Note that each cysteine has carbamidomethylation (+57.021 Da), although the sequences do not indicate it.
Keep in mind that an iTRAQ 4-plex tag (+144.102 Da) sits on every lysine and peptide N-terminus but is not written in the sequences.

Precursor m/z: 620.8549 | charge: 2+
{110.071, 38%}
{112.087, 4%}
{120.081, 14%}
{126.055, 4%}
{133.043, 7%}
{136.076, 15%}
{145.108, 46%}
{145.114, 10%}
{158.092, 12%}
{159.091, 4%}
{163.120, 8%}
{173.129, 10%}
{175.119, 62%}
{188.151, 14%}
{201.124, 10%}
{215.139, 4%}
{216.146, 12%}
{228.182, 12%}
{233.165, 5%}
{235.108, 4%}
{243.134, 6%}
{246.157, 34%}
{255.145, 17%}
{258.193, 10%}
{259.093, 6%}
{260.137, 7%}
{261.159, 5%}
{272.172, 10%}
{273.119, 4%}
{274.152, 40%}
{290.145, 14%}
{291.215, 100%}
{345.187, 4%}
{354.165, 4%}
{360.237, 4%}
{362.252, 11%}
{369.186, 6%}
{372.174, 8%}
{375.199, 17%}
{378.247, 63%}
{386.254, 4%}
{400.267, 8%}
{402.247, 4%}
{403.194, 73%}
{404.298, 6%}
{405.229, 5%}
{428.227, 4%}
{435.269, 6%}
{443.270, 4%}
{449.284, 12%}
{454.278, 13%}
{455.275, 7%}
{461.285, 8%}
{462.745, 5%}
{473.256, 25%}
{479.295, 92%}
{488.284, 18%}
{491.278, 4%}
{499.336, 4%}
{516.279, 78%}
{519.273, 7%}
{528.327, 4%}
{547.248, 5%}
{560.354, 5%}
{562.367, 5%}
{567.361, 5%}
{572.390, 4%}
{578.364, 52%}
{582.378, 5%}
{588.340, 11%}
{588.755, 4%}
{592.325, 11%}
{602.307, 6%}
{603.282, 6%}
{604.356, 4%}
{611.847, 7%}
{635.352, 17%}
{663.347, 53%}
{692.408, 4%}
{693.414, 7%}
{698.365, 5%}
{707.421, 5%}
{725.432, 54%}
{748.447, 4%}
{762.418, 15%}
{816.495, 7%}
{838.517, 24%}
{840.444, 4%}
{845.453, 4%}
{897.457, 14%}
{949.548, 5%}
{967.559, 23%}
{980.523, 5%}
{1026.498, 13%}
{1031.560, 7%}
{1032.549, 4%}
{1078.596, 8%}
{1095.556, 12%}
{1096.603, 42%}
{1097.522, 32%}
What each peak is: 291.215 = y1, 378.247 = y2, 479.295 = y3, 578.364 = y4, 725.432 = y5, 838.517 = y6, 967.559 = y7, 274.152 = b1, 403.194 = b2, 516.279 = b3, 663.347 = b4, 762.418 = b5, 360.237 = y2-H2O, 461.285 = y3-H2O, 560.354 = y4-H2O, 707.421 = y5-H2O, 949.548 = y7-H2O, 845.453 = b6-H2O, 246.157 = a1, 375.199 = a2, 488.284 = a3, 635.352 = a4, 611.847 = precursor-H2O++, 173.129 = internal-VT-CO, 201.124 = internal-VT, 215.139 = internal-EL-CO, 233.165 = internal-LF-CO, 243.134 = internal-EL, 261.159 = internal-LF, 120.081 = immonium F, 145.108 = cleaved tag
Top hit: EELFVTSK - confident
Monoisotopic mass: 1239.6954 Da; Precursor mass error: -0.2 ppm; Matched intensity: 57%; Observed mass: 1239.695 Da; Order taken from the database: none

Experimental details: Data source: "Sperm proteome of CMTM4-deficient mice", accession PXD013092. Source species: Mus musculus. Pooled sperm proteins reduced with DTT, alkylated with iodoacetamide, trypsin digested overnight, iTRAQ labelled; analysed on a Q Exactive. The sample: material: sperm; itraq mix: Cmtm4 knockout and wild type. Proteolysis: trypsin. Acquired on Q Exactive.